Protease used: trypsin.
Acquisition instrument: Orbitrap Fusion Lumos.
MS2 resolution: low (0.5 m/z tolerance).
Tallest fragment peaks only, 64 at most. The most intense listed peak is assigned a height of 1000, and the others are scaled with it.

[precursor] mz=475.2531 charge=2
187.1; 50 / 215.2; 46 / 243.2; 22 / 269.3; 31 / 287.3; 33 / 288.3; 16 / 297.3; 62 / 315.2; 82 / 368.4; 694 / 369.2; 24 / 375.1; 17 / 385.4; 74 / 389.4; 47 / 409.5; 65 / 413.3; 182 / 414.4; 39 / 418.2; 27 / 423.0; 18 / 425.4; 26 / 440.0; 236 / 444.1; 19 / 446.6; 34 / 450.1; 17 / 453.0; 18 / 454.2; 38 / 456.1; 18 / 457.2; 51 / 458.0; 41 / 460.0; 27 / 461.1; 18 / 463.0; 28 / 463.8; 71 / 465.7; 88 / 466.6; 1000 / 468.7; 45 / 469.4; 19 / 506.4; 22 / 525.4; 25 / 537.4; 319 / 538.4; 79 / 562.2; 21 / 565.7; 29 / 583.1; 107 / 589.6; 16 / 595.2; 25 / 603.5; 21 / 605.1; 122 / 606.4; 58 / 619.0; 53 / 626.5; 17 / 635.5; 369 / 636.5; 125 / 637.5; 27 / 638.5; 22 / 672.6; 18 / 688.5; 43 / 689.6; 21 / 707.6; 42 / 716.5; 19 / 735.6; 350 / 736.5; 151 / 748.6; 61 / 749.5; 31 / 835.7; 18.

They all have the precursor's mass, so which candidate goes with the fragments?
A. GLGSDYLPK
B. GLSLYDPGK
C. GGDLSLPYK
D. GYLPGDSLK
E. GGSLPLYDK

GGSLPLYDK, option E. Matching the b and y ions to the spectrum gives 3 for A, 1 for B, 3 for C, 2 for D and 12 for E.

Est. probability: 0.99
Peak identities: 297.3 = b4-H2O, 315.2 = b4, 425.4 = y3, 466.6 = parent-H2O++, 525.4 = b6, 635.5 = y5, 636.5 = y5 isotope, 688.5 = b7, 689.6 = b7 isotope, 748.6 = y6, 749.5 = y6 isotope